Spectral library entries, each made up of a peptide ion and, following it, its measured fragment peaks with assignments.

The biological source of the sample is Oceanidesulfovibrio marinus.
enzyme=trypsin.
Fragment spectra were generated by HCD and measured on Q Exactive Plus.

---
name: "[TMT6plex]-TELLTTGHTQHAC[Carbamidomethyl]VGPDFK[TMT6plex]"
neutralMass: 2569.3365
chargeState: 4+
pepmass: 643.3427
peaks:
  - [102.06, 7, "imm E"]
  - [110.07, 38, "imm H"]
  - [120.08, 12, "imm F"]
  - [133.04, 12, "imm C(cam)"]
  - [136.08, 10]
  - [155.08, 6]
  - [160.72, 12]
  - [160.72, 9]
  - [160.84, 5]
  - [167.08, 6]
  - [175.12, 6]
  - [176.16, 5]
  - [182.08, 8]
  - [185.09, 6]
  - [201.09, 6]
  - [213.09, 11]
  - [230.17, 36, "whole tag"]
  - [232.07, 5]
  - [248.18, 27]
  - [270.11, 5, "internal GPD"]
  - [283.13, 20]
  - [337.21, 11]
  - [351.73, 48]
  - [352.23, 53]
  - [368.21, 25, "y4^2"]
  - [376.27, 42, "y1"]
  - [393.23, 7]
  - [396.73, 9, "y5^2"]
  - [400.72, 6]
  - [401.26, 10]
  - [401.77, 20]
  - [429.23, 11]
  - [444.78, 20]
  - [445.28, 31]
  - [460.26, 6, "b2"]
  - [463.25, 5]
  - [474.26, 7]
  - [483.59, 9, "b11^3"]
  - [487.33, 13]
  - [487.83, 30]
  - [501.32, 20]
  - [501.82, 78]
  - [507.27, 13, "b12^3"]
  - [523.34, 39, "y2"]
  - [530.28, 16]
  - [530.34, 13]
  - [531.30, 18]
  - [535.76, 10]
  - [538.35, 14]
  - [543.34, 19]
  - [551.29, 18]
  - [551.85, 26]
  - [552.35, 100]
  - [560.62, 18, "b13^3"]
  - [560.85, 7]
  - [560.95, 21, "b13^3 isotope"]
  - [561.35, 28]
  - [573.34, 11, "b3"]
  - [576.35, 7]
  - [584.64, 6]
  - [610.88, 17]
  - [611.07, 9]
  - [612.34, 15]
  - [615.81, 10]
  - [620.87, 10]
  - [621.69, 15]
  - [629.80, 8]
  - [633.88, 36]
  - [638.37, 16, "y3"]
  - [638.84, 7, "precursor-H2O^4"]
  - [639.08, 5, "precursor-NH3^4"]
  - [647.35, 5, "b10-H2O^2"]
  - [648.35, 5]
  - [656.36, 14, "b10^2"]
  - [673.41, 25]
  - [686.44, 8]
  - [710.89, 6]
  - [724.89, 14, "b11^2"]
  - [735.42, 22, "y4"]
  - [758.39, 7]
  - [760.41, 11, "b12^2"]
  - [792.44, 25, "y5"]
  - [794.92, 8]
  - [800.43, 5]
  - [818.47, 5]
  - [819.47, 8]
  - [826.93, 5]
  - [840.42, 11, "b13^2"]
  - [857.45, 11, "precursor^3"]
  - [889.56, 5]
  - [891.51, 8, "y6"]
  - [918.47, 8, "b15^2"]
  - [928.49, 7]
  - [1002.64, 8]
  - [1006.52, 5]
  - [1057.53, 19]
  - [1121.55, 11]
  - [1126.64, 15]
  - [1127.64, 19]
  - [1129.63, 9]
How sure: 99%

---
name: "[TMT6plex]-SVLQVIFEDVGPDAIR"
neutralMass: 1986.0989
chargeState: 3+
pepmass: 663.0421
peaks:
  - [101.07, 8, "imm Q"]
  - [102.06, 2, "imm E"]
  - [120.08, 51, "imm F"]
  - [120.09, 1]
  - [136.08, 4]
  - [155.08, 2, "internal GP"]
  - [158.09, 1, "y1-NH3"]
  - [175.12, 19, "y1"]
  - [183.15, 2]
  - [185.13, 1, "internal AI"]
  - [185.16, 3, "internal VL-CO"]
  - [187.11, 4, "internal DV-CO"]
  - [211.14, 4]
  - [213.09, 2, "internal PD"]
  - [213.16, 2, "internal VL"]
  - [215.10, 1, "internal DV"]
  - [227.07, 2, "internal ED-H2O"]
  - [230.17, 2, "whole tag"]
  - [233.16, 9, "internal IF-CO"]
  - [242.15, 2, "internal LQ"]
  - [245.08, 3, "internal ED"]
  - [249.12, 10, "internal FE-CO"]
  - [261.16, 8, "internal IF"]
  - [265.18, 6]
  - [270.11, 2, "internal GPD"]
  - [271.18, 1, "y2-NH3"]
  - [273.69, 2]
  - [277.12, 17, "internal FE"]
  - [284.12, 3, "internal PDA"]
  - [286.16, 6, "y5^2"]
  - [288.20, 4, "y2"]
  - [298.14, 1]
  - [301.67, 1]
  - [313.15, 1]
  - [314.67, 2, "y6^2"]
  - [315.21, 1]
  - [317.20, 2, "b1"]
  - [324.23, 2]
  - [328.71, 1]
  - [329.21, 27]
  - [341.14, 3, "internal GPDA"]
  - [359.24, 31, "y3"]
  - [374.13, 2, "internal FED-H2O"]
  - [376.27, 4]
  - [378.24, 1]
  - [378.74, 33]
  - [383.16, 1]
  - [388.27, 2, "a2"]
  - [390.20, 2, "internal IFE"]
  - [392.14, 25, "internal FED"]
  - [397.21, 1, "internal PDAI"]
  - [416.27, 14, "b2"]
  - [426.23, 2]
  - [435.29, 12]
  - [454.23, 1]
  - [457.24, 2, "y4-NH3"]
  - [463.22, 2]
  - [471.30, 2]
  - [474.27, 3, "y4"]
  - [489.36, 2]
  - [505.23, 4, "internal IFED"]
  - [508.82, 2]
  - [529.35, 26, "b3"]
  - [546.38, 9]
  - [554.29, 2, "y5-NH3"]
  - [571.32, 33, "y5"]
  - [611.31, 5, "y6-NH3"]
  - [628.34, 79, "y6"]
  - [629.42, 4, "a4"]
  - [656.41, 3]
  - [657.41, 91, "b4"]
  - [658.48, 1]
  - [716.48, 1]
  - [727.41, 34, "y7"]
  - [728.49, 6, "a5"]
  - [744.35, 2]
  - [755.48, 3]
  - [756.48, 100, "b5"]
  - [825.41, 1, "y8-NH3"]
  - [841.57, 1, "a6"]
  - [842.44, 26, "y8"]
  - [852.54, 1, "b6-NH3"]
  - [858.44, 1]
  - [868.56, 1]
  - [869.56, 38, "b6"]
  - [885.54, 1]
  - [953.47, 4, "y9-H2O"]
  - [971.48, 19, "y9"]
  - [1016.63, 3, "b7"]
  - [1082.53, 1]
  - [1100.54, 1, "y10-H2O"]
  - [1118.55, 30, "y10"]
  - [1231.63, 5, "y11"]
  - [1260.70, 6, "b9"]
  - [1330.70, 1, "y12"]
How sure: 99%